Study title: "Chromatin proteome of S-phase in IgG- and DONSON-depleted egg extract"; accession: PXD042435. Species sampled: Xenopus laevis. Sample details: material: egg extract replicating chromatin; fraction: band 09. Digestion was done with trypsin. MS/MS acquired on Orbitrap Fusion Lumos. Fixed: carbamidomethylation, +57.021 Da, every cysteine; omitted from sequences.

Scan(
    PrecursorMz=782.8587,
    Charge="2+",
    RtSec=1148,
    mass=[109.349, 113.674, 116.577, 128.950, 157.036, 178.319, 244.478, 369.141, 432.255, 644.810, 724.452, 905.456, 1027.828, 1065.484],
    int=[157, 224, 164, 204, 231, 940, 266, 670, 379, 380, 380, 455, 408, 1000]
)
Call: EEQLCCAELGVTR
Confidence in the match: 90%
Other candidates: none close
Modified residues: only the fixed ones
Chemical formula: C62H105N19O24S2
Calculated mass: 1563.7021 Da
Precursor mass error: +0.5 ppm
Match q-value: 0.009
Marked peaks:
ion	m/z
b3-H2O	369.141
y4	432.255
y11-H2O 2+	644.810
y8	905.456
y9	1065.484